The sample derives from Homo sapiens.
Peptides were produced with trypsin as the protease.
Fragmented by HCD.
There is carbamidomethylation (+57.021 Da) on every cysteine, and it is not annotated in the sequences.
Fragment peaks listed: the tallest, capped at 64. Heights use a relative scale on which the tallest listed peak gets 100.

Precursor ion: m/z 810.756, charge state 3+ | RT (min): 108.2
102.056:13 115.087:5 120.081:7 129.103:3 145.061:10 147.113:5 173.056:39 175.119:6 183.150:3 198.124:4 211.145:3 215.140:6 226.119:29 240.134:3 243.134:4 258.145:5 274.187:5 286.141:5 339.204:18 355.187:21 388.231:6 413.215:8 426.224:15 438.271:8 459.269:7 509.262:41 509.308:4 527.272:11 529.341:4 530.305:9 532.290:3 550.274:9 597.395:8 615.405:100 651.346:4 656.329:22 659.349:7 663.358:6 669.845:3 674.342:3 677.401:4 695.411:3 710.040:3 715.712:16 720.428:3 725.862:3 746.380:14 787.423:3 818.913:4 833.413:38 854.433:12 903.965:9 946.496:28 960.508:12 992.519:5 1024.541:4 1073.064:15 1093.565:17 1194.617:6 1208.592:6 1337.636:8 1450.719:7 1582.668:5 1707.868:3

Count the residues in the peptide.
It contains 21 residues.

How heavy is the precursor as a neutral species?
The calculation (m/z − 1.00728) × 3 returns 2429.246 Da.

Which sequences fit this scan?
(carb)-ELPQLVASVIESESEILHHEK (0.99)

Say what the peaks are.
147.113 [y1+]; 413.215 [y3+]; 550.274 [y4+]; 663.358 [y5+]; 992.519 [y8+]; 1208.592 [y10+]; 1337.636 [y11+]; 1450.719 [y12+]; 725.862 [y12++]; 818.913 [y14++]; 1707.868 [y15+]; 854.433 [y15++]; 903.965 [y16++]; 960.508 [y17++]; 1024.541 [y18++]; 1073.064 [y19++]; 715.712 [y19+++]; 173.056 [b1+]; 286.141 [b2+]; 129.103 [y1-H2O+]; 145.061 [a1+]; 258.145 [a2+]; 339.204 [int LPQ]; 438.271 [int PQLV]; 509.308 [int PQLVA]; 102.056 [imm. E]